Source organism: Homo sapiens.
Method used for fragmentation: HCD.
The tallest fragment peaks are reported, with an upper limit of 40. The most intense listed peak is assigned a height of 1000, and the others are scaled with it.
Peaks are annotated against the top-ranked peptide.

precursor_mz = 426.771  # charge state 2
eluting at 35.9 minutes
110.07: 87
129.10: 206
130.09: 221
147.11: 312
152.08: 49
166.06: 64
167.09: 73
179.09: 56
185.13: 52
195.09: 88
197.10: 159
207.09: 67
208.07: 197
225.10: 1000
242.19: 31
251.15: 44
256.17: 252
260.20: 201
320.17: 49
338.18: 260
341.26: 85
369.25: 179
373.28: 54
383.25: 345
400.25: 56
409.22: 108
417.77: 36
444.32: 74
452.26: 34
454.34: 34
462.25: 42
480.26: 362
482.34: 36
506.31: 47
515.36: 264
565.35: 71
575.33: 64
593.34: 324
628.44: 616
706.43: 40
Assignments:
147.11	y1 +K
260.20	y2 +L
373.28	y3 +L
444.32	y4 +A
515.36	y5 +A
628.44	y6 +L
383.25	y7^2 +H
225.10	b2 +SH
338.18	b3 +L
480.26	b5 +AA
593.34	b6 +L
706.43	b7 +L
129.10	y1-H2O
130.09	y1-NH3
242.19	y2-H2O
207.09	b2-H2O
320.17	b3-H2O
462.25	b5-H2O
575.33	b6-H2O
197.10	a2
452.26	a5
565.35	a6
417.77	precursor-H2O^2
185.13	int. LA
251.15	int. HL
256.17	int. LAA
369.25	int. LAAL
110.07	Imm-H
Ranked matches:
* SHLAALLK (prob. 99%)
Elemental formula: C39H69N11O10
Bonds covered: 7 of 7
Precursor neutral mass: 851.527 Da
Stretches of unproven order: none